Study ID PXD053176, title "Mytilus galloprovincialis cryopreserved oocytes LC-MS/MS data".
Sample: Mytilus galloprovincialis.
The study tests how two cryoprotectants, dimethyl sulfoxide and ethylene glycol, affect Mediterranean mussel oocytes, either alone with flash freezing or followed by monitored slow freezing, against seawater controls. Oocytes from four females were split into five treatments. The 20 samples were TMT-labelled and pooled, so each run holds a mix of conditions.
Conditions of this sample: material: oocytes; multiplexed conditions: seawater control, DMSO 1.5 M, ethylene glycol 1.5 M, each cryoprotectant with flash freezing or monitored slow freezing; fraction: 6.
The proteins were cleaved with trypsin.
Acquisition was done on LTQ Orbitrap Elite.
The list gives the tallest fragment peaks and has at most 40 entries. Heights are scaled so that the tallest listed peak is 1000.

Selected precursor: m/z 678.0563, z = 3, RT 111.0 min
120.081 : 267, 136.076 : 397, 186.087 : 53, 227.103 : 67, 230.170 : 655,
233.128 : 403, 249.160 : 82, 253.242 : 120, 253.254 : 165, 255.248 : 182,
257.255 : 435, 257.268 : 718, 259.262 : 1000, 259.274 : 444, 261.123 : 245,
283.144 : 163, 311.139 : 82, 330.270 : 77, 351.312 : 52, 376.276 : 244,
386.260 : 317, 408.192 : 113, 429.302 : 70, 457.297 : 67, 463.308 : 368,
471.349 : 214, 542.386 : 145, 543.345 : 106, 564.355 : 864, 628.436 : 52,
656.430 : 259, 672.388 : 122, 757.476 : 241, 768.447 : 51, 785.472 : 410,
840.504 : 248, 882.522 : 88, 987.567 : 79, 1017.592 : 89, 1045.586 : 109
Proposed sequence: IK[TMT6plex]ANEPYFYITSK[TMT6plex] [99%]
Molecular formula: C91[13C]8H152N18[15N]2O25
Monoisotopic mass: 2031.1447 Da
Mass error: +1.2 ppm
Observed mass: 2031.147 Da
Annotated peaks:
564.355	y3
230.170	intact tag
785.472	b5
136.076	Imm-Y
463.308	y2
120.081	Imm-F
656.430	b4
840.504	y5
376.276	y1
757.476	a5
471.349	b2
542.386	b3
672.388	K[TMT6plex]ANE internal
408.192	PYF internal
1045.586	b7
543.345	K[TMT6plex]AN internal
1017.592	a7
882.522	b6
987.567	y6
628.436	a4
768.447	b5-NH3